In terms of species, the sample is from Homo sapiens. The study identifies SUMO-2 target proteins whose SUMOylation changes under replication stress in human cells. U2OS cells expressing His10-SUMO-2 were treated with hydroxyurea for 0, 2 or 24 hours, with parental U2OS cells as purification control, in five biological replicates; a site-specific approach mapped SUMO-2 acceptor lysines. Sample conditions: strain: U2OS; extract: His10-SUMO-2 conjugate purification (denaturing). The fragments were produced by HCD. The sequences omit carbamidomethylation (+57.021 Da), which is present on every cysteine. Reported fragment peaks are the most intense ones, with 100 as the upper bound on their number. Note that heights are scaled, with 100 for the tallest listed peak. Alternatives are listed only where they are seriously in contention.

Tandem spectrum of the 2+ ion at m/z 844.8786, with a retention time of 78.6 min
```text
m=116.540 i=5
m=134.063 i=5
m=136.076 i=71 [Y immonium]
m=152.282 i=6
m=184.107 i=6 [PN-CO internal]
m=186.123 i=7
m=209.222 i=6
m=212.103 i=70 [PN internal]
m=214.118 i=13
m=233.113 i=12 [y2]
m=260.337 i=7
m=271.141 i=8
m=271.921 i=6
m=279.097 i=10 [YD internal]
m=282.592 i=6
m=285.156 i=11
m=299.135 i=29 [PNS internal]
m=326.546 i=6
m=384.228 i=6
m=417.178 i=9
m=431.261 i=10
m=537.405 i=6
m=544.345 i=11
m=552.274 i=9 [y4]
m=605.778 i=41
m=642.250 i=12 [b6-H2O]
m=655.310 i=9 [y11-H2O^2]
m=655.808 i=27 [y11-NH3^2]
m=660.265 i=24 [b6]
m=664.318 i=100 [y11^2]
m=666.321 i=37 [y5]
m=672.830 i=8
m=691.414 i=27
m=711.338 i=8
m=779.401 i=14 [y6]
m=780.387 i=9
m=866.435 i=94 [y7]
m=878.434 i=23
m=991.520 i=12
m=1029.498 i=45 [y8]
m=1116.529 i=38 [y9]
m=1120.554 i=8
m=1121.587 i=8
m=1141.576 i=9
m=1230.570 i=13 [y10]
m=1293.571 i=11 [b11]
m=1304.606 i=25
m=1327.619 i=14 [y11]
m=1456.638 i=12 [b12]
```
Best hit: [-17.0265]-QSYPNSYSLNRYDV [very high]
Mods: cyclisation to pyroglutamate on the N-terminus
Theoretical neutral mass: 1687.7478 Da
Explained intensity: 68%
Cleavages seen: 10 of 13
From protein: Solute carrier family 35 member E1 (SLC35E1, Q96K37)
Neutral mass: 1687.743 Da